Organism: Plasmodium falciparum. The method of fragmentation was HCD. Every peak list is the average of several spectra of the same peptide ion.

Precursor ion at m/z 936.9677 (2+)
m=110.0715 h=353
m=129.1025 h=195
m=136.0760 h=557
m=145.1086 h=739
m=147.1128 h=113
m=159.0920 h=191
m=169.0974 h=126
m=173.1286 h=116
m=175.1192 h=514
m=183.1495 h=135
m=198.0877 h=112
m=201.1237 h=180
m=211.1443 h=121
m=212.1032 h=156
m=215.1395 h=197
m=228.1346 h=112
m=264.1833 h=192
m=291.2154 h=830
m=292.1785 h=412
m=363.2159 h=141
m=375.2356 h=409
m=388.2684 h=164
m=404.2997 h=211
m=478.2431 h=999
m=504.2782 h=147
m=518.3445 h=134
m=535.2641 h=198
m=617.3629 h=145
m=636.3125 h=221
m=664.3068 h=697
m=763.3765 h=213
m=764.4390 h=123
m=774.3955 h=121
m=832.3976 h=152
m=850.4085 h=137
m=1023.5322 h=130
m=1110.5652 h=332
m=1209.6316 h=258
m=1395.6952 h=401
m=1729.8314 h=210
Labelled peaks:
- intact tag, 145.1086
- int(SI-CO), 173.1286
- y1, 175.1192
- int(SI), 201.1237
- a1, 264.1833
- b1, 292.1785
- b2, 363.2159
- y3, 375.2356
- b3, 478.2431
- y4, 504.2782
- b4, 535.2641
- y5, 617.3629
- a5, 636.3125
- b5, 664.3068
- b6, 763.3765
- y6, 764.4390
- b7-H2O, 832.3976
- b7, 850.4085
- y8, 1023.5322
- y9, 1110.5652
- y10, 1209.6316
- y12, 1395.6952
Peptide matches:
  (+144.10)-FADGEVSMQFLESIR, 0.99
Mods: an iTRAQ 4-plex tag on the N-terminus | Formula: C80[13C]3H129N20[15N]O26S | Intensity explained: 63% | Stretches of unproven order: M8-Q9, S13-I14